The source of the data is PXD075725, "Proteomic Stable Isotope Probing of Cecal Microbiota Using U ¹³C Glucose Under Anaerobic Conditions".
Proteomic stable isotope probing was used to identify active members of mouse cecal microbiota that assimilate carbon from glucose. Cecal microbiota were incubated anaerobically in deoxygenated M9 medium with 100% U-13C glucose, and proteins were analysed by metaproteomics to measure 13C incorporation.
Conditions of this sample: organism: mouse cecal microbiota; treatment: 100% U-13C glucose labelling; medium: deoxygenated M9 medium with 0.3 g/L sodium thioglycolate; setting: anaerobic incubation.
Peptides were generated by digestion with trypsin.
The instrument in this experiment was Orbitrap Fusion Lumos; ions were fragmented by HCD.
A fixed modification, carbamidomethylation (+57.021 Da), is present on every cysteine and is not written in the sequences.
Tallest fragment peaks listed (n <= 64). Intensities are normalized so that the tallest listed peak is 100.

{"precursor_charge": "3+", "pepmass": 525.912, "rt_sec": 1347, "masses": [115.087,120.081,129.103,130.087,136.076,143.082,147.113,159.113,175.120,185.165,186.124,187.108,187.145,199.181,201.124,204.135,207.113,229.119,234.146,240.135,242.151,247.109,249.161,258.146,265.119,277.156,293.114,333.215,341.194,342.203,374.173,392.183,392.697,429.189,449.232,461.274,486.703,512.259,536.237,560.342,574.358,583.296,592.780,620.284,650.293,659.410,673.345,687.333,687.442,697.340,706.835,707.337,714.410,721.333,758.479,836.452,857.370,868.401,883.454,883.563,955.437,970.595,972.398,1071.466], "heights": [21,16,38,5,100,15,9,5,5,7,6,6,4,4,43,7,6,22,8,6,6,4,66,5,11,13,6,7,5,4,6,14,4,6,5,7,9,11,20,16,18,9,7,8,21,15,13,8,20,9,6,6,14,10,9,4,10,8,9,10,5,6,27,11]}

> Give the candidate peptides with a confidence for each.
YLDIVDCNAGNHGK (0.99)

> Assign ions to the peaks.
129.103 is y1-H2O, 130.087 is y1-NH3, 136.076 is imm Y, 147.113 is y1, 186.124 is y2-H2O, 187.108 is y2-NH3, 201.124 is internal-LD-CO, 204.135 is y2, 229.119 is internal-LD, 249.161 is a2, 277.156 is b2, 341.194 is y3, 342.203 is internal-LDI, 374.173 is b3-H2O, 392.183 is b3, 429.189 is y8++, 486.703 is y9++, 512.259 is y5, 536.237 is y10++, 583.296 is y6, 592.780 is y11++, 650.293 is y12++, 697.340 is y7, 706.835 is y13++, 707.337 is y13++ M+1, 857.370 is y8, 972.398 is y9, 1071.466 is y10

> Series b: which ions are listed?
b2 and b3.

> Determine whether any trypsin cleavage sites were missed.
It has none.

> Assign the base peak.
The ion observed at m/z 136.076 is imm Y. It represents the immonium ion of tyrosine.